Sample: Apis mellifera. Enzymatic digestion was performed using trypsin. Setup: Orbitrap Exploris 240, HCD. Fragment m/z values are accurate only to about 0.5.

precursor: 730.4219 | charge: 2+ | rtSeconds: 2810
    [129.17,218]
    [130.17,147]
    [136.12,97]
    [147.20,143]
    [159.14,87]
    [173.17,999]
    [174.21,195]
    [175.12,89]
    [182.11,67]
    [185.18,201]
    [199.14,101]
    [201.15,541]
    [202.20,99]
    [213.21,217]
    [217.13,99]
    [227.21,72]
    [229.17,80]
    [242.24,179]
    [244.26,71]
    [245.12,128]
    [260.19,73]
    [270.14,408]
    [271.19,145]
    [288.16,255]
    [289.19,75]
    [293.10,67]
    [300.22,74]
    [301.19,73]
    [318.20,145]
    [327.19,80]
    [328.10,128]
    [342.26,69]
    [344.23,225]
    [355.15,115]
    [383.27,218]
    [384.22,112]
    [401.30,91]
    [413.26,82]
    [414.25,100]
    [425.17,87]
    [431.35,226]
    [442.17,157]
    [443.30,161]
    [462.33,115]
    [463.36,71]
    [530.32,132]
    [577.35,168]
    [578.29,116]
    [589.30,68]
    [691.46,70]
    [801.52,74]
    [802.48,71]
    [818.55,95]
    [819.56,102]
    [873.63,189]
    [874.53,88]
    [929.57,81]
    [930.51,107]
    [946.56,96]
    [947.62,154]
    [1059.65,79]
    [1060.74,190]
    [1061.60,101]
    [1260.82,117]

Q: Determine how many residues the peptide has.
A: 13 amino acid residues.

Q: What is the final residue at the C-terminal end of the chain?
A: Lysine, written K.

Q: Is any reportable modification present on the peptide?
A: None.

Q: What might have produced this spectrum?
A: SISILQQIDTTIK (99%)

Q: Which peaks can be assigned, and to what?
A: y_1-H2O at 129.17, y_1 at 147.20, a_2 at 173.17, b_2 at 201.15, y_2-H2O at 242.24, b_3-H2O at 270.14, b_3 at 288.16, y_3-NH3 at 344.23, b_4-H2O at 383.27, b_4 at 401.30, y_4 at 462.33, y_9++ at 530.32, y_5 at 577.35, y_7-NH3 at 801.52, y_7 at 818.55, y_8-NH3 at 929.57, y_8 at 946.56, y_9 at 1059.65

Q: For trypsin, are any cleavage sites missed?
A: Count: 0.

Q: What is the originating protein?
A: Eukaryotic initiation factor 4A (411989, A0A7M7R795), residues 105 to 117.

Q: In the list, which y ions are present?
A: y1, y4, y5, y7, y8 and y9.

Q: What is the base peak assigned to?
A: Identity of m/z 173.17: a_2 - the first 2 residues (SI), charge 1+, minus CO.